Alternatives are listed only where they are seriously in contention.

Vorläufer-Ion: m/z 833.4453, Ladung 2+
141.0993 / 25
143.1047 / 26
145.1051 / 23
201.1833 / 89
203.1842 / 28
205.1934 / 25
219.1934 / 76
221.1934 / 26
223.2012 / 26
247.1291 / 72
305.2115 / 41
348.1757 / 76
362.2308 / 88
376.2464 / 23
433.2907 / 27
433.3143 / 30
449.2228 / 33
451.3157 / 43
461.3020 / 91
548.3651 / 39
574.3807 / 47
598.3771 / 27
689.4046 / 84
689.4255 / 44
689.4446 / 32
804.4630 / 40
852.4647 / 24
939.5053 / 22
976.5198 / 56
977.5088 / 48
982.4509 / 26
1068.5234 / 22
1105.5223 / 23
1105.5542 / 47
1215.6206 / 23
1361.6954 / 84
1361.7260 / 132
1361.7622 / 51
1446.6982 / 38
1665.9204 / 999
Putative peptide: (+304.21)-GVLDYSEFK(+304.21) 0.99
Modified residues: an iTRAQ 8-plex tag on the N-terminus and an iTRAQ 8-plex tag on K9; Elemental formula: C63[13C]14H120N16[15N]2O22; Bond coverage: 8 of 8; Stretches of unproven order: none
Explained peaks: cleaved tag = 305.2115 | b1 = 362.2308 | a2 = 433.3143 | y1 = 451.3157 | b2 = 461.3020 | b3 = 574.3807 | y2 = 598.3771 | b4 = 689.4046 | b5 = 852.4647 | b6 = 939.5053 | y5 = 977.5088 | b7 = 1068.5234 | b8 = 1215.6206 | precursor = 1665.9204

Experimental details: Derived from Arachis hypogaea. Protease: trypsin. Instrument used: TripleTOF 5600.